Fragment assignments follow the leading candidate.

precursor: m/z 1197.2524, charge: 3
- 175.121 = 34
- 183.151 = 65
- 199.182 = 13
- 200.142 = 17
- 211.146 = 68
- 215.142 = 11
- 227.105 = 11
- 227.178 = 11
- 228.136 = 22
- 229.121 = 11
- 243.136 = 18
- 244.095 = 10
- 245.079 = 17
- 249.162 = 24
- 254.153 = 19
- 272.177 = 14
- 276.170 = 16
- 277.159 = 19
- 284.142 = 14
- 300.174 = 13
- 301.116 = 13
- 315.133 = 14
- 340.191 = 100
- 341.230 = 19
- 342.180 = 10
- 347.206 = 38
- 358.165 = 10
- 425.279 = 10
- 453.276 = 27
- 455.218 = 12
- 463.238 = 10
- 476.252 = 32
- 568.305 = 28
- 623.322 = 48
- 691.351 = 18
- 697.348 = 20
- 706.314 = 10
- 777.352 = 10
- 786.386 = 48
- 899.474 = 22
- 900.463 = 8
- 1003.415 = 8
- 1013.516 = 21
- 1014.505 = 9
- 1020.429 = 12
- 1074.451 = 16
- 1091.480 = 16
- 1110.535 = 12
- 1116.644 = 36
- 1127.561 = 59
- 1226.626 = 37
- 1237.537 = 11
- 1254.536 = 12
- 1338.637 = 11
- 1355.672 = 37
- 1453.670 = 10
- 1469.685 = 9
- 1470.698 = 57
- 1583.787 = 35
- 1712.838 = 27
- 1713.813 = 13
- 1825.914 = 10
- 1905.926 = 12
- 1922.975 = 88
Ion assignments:
175.121: y_1+
276.170: y_2+
347.206: y_3+
476.252: y_4+
623.322: y_5+
786.386: y_6+
899.474: y_7+
1013.516: y_8+
1127.561: y_9+
1226.626: y_10+
1355.672: y_11+
1470.698: y_12+
1583.787: y_13+
1712.838: y_14+
1825.914: y_15+
1922.975: y_16+
277.159: b_2+
706.314: b_6+
777.352: b_7+
1020.429: b_9+
1091.480: b_10+
1254.536: b_11+
1110.535: y_9-NH3+
1338.637: y_11-NH3+
1453.670: y_12-NH3+
1905.926: y_16-NH3+
1003.415: b_9-NH3+
1074.451: b_10-NH3+
249.162: a_2+
183.151: IP-CO internal
200.142: LN-CO internal
211.146: IP internal
215.142: LE-CO internal
228.136: LN internal
229.121: ID internal
243.136: LE internal
244.095: NE internal
245.079: DE internal
272.177: IW-CO internal
300.174: IW internal
301.116: NDA internal
315.133: EAN internal
340.191: PLE internal
342.180: NNL internal
358.165: EID internal
453.276: IPLE internal
463.238: YIW internal
568.305: PLEID internal
697.348: PLEIDE internal
900.463: y_7+ M+1
1014.505: y_8+ M+1
Plausible peptides:
- YLNDAEANEAYIWIPLEIDEVNNLYFEATR picked at isotope +1 (0.90)
PTMs: none
Elemental formula: C164H238N38O53
Monoisotopic mass: 3587.7096 Da
Residues the ladder does not order: Y1-L2, N3-E6, N8-E9, I12-I14

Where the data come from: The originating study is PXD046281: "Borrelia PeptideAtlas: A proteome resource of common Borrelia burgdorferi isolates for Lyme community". The analysed material came from Borreliella burgdorferi. Recorded for this sample: strain: B31; time: stationary phase; method: Q Exactive.